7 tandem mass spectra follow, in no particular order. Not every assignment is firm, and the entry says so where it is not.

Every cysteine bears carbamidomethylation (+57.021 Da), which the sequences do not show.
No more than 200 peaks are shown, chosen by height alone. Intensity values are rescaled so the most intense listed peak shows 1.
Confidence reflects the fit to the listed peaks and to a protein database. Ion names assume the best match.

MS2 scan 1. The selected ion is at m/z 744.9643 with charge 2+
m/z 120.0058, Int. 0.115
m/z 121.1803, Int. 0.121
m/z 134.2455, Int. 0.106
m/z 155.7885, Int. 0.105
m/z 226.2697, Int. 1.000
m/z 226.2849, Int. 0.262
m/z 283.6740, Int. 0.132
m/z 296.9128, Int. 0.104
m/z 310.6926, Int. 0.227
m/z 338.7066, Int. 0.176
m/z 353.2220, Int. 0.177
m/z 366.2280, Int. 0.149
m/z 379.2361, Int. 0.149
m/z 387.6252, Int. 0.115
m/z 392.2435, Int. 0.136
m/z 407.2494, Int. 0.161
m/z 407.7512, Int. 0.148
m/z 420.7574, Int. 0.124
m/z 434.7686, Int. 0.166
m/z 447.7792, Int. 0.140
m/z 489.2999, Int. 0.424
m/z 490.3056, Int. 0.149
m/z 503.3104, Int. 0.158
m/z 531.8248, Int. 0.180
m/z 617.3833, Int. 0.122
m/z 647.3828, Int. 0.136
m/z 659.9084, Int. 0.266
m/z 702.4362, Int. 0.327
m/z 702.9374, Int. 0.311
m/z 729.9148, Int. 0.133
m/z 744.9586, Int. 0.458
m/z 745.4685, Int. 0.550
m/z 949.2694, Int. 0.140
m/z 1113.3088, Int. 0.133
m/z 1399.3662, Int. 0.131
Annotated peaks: none made
Potential peptides: unassigned

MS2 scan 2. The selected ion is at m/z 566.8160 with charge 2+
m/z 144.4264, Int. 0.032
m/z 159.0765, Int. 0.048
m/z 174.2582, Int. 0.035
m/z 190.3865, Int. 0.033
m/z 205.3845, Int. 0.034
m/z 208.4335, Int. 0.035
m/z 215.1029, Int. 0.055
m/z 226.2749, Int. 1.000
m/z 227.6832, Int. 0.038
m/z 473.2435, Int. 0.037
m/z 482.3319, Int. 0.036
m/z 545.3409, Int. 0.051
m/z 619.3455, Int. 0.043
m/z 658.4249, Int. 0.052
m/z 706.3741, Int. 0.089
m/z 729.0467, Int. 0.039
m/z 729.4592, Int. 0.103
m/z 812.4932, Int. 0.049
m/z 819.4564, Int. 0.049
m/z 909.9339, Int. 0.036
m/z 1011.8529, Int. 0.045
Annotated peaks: 619.35 [y5], 706.37 [y6 +S], 819.46 [y7 +L], 215.10 [b2 +VD]
Potential peptides:
1. VDVLSPEFVK (90%)
Mods: none | Matched intensity: 12% | Backbone bonds with an ion: 4 of 9 | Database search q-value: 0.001

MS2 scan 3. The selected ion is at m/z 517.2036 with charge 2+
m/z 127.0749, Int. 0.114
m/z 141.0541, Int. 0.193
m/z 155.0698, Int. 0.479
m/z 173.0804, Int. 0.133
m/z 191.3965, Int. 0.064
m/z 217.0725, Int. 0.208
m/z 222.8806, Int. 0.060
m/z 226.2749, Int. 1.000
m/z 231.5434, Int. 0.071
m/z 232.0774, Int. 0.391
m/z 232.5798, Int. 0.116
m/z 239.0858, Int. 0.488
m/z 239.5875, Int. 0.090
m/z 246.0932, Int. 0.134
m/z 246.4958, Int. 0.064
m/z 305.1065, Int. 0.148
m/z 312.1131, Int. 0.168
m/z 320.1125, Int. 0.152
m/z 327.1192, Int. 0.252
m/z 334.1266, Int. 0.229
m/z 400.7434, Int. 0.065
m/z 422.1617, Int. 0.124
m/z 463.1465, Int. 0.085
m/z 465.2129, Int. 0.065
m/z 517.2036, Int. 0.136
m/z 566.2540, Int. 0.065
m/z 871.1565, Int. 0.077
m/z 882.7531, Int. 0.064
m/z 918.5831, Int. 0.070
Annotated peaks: none made
Potential peptides: none found

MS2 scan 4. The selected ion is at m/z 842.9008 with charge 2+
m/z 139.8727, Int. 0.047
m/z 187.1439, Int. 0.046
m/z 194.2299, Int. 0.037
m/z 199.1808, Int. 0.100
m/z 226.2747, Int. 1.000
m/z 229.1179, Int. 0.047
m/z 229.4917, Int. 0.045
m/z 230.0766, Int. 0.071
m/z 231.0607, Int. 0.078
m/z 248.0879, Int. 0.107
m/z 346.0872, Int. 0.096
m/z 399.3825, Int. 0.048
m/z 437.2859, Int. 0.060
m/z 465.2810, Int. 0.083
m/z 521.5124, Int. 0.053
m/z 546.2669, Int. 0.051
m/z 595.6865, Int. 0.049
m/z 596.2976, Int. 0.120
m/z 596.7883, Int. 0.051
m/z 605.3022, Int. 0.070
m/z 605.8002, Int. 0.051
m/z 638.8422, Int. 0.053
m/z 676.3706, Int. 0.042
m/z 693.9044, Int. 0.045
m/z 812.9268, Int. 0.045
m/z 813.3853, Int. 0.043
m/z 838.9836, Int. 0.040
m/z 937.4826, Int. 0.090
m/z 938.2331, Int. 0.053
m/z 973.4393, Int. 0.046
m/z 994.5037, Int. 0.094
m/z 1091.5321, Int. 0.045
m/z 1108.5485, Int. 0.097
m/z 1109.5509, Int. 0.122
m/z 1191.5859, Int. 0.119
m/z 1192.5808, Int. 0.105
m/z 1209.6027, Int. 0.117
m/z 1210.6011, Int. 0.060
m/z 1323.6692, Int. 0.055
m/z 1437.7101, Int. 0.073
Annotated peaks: none made
Potential peptides: no reliable match

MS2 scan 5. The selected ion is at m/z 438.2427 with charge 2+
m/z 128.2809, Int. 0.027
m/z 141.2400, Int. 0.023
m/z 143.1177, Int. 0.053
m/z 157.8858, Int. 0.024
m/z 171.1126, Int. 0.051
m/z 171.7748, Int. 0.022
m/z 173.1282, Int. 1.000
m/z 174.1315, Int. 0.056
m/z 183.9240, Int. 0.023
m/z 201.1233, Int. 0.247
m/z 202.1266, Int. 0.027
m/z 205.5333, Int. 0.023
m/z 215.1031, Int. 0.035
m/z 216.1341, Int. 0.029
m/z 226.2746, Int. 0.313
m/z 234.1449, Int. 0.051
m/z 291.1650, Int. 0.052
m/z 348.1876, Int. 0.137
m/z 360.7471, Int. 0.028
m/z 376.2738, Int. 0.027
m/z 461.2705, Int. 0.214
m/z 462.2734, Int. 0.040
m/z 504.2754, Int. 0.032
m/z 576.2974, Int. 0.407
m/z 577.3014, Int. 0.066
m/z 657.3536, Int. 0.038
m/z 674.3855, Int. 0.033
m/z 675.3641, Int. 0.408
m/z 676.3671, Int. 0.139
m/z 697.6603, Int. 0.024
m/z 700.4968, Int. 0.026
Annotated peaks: none made
Potential peptides: no peptide assigned

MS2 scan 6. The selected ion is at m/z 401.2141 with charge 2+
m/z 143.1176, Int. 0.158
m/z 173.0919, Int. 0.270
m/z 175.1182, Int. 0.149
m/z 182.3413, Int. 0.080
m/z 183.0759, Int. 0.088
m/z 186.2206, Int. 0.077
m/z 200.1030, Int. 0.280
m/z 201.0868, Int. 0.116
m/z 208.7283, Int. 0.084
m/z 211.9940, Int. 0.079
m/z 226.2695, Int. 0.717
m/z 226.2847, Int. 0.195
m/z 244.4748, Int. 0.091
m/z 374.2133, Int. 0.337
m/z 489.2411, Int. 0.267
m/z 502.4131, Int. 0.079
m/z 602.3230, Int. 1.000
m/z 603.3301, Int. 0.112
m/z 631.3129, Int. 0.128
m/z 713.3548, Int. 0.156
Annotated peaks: 175.12 [y1 +R], 374.21 [y3 +AQ], 489.24 [y4 +D], 602.32 [y5 +L], 200.10 [b2 +AQ], 713.35 [y6-NH3], 183.08 [b2-NH3], 603.33 [y5 M+1]
Potential peptides:
1. AQLDAQR (80%)

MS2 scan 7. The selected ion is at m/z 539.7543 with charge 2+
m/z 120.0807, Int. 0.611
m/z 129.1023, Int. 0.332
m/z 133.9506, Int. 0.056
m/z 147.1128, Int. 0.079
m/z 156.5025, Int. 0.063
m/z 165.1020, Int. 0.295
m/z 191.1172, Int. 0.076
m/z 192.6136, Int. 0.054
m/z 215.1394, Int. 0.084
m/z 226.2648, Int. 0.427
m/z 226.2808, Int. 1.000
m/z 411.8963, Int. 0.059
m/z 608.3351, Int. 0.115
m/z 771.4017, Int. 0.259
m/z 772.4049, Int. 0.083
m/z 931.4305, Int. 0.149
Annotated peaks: 147.11 [y1 +K], 608.34 [y5], 771.40 [y6 +Y], 931.43 [y7 +C], 129.10 [y1-H2O], 120.08 [imm. F], 772.40 [y6 M+1]
Potential peptides:
1. FCYSNFLK (95%)
Mods: only the fixed ones | Matched intensity: 43% | Backbone bonds with an ion: 4 of 7 | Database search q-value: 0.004

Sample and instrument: Organisms in this study: Synechocystis sp. PCC 6803 and Chlamydomonas reinhardtii. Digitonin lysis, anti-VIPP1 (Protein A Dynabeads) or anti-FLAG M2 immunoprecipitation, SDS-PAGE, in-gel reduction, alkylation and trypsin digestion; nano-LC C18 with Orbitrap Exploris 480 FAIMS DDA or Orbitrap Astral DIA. Proteolysis: trypsin. Fragmentation used: HCD.